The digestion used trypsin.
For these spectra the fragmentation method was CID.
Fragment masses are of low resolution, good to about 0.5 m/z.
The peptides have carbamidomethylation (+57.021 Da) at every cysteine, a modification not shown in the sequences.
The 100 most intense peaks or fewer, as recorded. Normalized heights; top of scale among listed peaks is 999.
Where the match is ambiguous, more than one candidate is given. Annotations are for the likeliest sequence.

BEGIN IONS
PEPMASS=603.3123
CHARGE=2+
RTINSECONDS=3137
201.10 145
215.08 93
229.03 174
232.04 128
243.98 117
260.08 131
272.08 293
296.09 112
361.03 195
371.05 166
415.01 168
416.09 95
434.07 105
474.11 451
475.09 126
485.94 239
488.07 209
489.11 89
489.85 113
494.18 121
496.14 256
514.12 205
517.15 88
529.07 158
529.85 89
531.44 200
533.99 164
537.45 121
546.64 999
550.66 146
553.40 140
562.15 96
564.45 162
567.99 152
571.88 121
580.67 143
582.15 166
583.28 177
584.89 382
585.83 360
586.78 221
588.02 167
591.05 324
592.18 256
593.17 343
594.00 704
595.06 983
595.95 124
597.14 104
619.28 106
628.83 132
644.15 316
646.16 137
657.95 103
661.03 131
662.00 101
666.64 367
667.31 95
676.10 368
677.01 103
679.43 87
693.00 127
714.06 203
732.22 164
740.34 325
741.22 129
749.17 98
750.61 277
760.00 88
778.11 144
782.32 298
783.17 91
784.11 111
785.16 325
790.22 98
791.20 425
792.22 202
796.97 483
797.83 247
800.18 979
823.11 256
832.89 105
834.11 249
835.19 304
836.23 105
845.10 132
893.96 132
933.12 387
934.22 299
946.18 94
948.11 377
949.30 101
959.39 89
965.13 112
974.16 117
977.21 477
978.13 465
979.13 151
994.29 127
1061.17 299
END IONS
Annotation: 232.04 is y2 | 361.03 is y3 | 474.11 is y4 | 644.15 is y6 | 791.20 is y7 | 977.21 is y9 | 229.03 is b2 | 415.01 is b4 | 562.15 is b5 | 732.22 is b7 | 974.16 is b9 | 714.06 is b7-H2O | 594.00 is prec-H2O(2+) | 475.09 is y4 iso1 | 792.22 is y7 iso1
Possible identities:
* VEGEFGILEGR - 99%
PTMs: none; Elemental formula: C53H84N14O18; Calculated mass: 1204.6088 Da; Mass error: +1.0 ppm; Intensity explained: 18%; Bond coverage: 6 of 10; Order not shown by the fragments: V1-E2, G3-E4, G6-I7, G10-R11